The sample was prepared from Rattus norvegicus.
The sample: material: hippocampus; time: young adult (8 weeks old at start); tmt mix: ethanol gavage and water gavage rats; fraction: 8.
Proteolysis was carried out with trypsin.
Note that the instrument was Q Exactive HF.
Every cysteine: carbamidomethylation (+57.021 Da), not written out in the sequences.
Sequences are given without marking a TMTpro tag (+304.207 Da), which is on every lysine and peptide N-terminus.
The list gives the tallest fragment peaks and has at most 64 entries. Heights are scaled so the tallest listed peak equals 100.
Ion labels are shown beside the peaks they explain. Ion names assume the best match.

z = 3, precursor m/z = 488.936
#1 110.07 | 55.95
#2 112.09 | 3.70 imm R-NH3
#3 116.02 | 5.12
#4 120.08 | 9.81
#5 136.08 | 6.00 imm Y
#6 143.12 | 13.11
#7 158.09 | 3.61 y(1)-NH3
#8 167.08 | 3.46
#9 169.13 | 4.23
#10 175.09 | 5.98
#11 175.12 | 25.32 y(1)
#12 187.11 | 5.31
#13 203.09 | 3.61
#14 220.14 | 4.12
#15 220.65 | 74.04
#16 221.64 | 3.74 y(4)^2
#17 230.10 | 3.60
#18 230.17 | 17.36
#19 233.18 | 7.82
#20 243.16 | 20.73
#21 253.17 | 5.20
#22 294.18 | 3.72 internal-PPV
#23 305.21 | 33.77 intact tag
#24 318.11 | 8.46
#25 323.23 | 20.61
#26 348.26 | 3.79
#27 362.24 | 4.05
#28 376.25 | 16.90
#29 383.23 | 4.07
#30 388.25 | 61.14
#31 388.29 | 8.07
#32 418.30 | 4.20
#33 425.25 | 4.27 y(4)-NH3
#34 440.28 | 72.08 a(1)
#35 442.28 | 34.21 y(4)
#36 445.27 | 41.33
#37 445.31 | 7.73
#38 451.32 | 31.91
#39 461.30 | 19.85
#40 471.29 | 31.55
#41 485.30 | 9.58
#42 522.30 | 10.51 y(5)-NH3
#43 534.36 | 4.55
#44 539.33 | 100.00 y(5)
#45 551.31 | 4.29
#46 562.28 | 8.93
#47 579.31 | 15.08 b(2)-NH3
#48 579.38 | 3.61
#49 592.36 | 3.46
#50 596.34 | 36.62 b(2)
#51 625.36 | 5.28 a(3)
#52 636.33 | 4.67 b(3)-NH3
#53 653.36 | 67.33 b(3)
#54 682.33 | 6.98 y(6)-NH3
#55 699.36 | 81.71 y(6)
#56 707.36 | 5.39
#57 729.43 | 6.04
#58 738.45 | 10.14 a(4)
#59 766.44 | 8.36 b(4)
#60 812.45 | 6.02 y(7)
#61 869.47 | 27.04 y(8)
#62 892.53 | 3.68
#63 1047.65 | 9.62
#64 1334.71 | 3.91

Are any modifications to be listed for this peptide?
The answer is no.

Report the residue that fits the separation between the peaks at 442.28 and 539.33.
That is a gap of 97.05, so it matches proline (P) (residue mass 97.05).

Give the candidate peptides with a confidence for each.
1. YQGICPPVAR: high, 99%